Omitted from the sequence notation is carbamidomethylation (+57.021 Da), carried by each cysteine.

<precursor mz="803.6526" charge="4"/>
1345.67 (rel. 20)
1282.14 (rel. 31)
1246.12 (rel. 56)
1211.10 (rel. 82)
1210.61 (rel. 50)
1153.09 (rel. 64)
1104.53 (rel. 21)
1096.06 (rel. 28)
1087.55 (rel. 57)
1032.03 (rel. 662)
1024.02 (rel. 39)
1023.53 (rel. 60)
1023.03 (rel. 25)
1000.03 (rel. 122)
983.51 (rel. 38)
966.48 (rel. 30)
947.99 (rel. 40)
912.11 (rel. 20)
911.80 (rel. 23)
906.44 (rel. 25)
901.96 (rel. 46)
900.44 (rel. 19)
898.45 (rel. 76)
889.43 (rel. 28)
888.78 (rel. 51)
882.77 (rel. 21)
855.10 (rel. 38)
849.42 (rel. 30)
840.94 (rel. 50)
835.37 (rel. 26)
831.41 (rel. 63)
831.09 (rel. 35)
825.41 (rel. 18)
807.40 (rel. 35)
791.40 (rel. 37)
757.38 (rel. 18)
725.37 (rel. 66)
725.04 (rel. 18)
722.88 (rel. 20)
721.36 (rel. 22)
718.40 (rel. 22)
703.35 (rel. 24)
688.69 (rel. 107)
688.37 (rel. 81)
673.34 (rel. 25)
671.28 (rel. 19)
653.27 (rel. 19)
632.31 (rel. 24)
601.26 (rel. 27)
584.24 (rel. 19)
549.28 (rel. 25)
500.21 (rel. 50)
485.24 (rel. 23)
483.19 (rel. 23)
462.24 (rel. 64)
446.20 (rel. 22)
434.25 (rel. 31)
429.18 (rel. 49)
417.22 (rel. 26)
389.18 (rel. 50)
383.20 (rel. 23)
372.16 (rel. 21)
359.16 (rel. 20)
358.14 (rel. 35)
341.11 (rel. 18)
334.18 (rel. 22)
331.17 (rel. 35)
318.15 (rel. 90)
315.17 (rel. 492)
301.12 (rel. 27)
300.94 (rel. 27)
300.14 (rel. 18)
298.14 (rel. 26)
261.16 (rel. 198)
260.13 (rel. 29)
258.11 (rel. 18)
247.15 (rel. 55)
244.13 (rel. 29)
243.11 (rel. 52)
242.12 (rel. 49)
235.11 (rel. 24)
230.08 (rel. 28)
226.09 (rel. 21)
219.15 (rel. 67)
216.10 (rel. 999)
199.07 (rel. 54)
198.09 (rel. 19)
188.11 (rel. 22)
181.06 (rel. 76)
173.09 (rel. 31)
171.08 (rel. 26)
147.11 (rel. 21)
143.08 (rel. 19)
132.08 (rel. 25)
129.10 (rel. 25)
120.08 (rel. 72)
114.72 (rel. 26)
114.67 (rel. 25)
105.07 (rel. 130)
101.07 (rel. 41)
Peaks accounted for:
b2: 216.10
y19²⁺: 1032.03
b3: 315.17
y2: 261.16
y19-CH4SO²⁺: 1000.03
y16²⁺: 898.45
imm. F: 120.08
VF-CO internal: 219.15
b4: 462.24
y21²⁺: 1153.09
y20-NH3²⁺: 1087.55
y23²⁺: 1246.12
VF internal: 247.15
b2-NH3: 199.07
NQ internal: 243.11
y15²⁺: 840.94
y22²⁺: 1210.61
ADNQ internal: 429.18
STA-H2O internal: 242.12
imm. Q: 101.07
y17²⁺: 947.99
y18²⁺: 983.51
y14²⁺: 791.40
STAA internal: 331.17
DNQ internal: 358.14
y23³⁺: 831.09
y22³⁺: 807.40
a4: 434.25
TA internal: 173.09
y27³⁺: 966.48
y2-NH3: 244.13
STA internal: 260.13
DN internal: 230.08
y20²⁺: 1096.06
ADN internal: 301.12
b3-NH3: 298.14
y12²⁺: 673.34
y1-H2O: 129.10
b5: 549.28
y19-H2O²⁺: 1023.03
b6-H2O: 632.31
FS internal: 235.11
b7-H2O: 703.35
PAVD internal: 383.20
b7: 721.36
VFS internal: 334.18
a2: 188.11
AADN internal: 372.16
y1: 147.11
y10: 1104.53
y13²⁺: 722.88
y12: 1345.67
y3-NH3: 359.16
y8-H2O: 900.44
AA internal: 143.08
b2-H2O: 198.09
AAD internal: 258.11
Best candidate: SQVFSTAADNQPAVDVHVLQGERPM[Oxidation]AADNK - high, 99%
Formula: C135H215N41O48S
Calculated mass: 3210.5364 Da
Precursor mass error: +14.0 ppm
Matched intensity: 72%
Cleavages seen: 19 of 29
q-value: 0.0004
Order not fixed by the main ion series: S1-Q2, T6-A7, L19-Q20, G21-D28

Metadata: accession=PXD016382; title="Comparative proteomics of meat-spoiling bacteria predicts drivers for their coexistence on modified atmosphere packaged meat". The sample: material: bacterial cells; medium: meat simulation medium; time: exponential growth phase. Cleaved with trypsin. The measurements used Q Exactive HF-X as the mass spectrometer and HCD for fragmentation.